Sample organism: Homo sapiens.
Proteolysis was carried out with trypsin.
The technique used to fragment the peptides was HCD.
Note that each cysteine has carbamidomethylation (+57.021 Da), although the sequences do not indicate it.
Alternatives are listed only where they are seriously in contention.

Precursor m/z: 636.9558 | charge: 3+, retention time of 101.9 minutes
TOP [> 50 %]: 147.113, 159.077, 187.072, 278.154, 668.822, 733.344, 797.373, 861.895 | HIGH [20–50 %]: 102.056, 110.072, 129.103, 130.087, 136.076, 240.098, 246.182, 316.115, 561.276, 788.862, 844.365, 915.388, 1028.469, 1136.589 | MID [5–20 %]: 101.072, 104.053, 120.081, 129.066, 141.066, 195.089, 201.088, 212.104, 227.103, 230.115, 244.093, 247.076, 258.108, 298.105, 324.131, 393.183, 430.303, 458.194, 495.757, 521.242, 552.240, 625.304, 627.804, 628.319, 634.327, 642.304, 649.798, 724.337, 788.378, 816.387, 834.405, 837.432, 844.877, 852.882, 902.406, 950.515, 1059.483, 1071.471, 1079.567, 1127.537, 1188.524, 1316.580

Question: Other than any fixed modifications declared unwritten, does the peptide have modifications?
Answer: No, there is none to report.

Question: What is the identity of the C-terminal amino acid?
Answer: K = lysine.

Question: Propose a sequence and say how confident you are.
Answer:
1) DAEQESQMRAEIQDMK: confident

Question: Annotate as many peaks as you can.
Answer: 101.072 [imm. Q]; 102.056 [imm. E]; 104.053 [imm. M]; 129.103 [y1-H2O]; 130.087 [y1-NH3]; 147.113 [y1]; 159.077 [a2]; 187.072 [b2]; 201.088 [internal-AE]; 230.115 [internal-EQ-CO]; 240.098 [internal-EQ-H2O]; 244.093 [internal-QD]; 247.076 [internal-DM]; 258.108 [internal-EQ]; 278.154 [y2]; 298.105 [b3-H2O]; 316.115 [b3]; 393.183 [y3]; 495.757 [y8^2+]; 521.242 [y4]; 561.276 [y9^2+]; 625.304 [y10^2+]; 634.327 [y5]; 668.822 [y11^2+]; 724.337 [y12-H2O^2+]; 733.344 [y12^2+]; 788.862 [y13-NH3^2+]; 797.373 [y13^2+]; 816.387 [y7-H2O]; 834.405 [y7]; 852.882 [y14-H2O^2+]; 861.895 [y14^2+]

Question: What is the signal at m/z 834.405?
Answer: The peak at m/z 834.405 is y7: the last 7 residues (AEIQDMK), charge 1+.

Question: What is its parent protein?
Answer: Guided entry of tail-anchored proteins factor 1 (GET1, O00258), residues 42 to 57.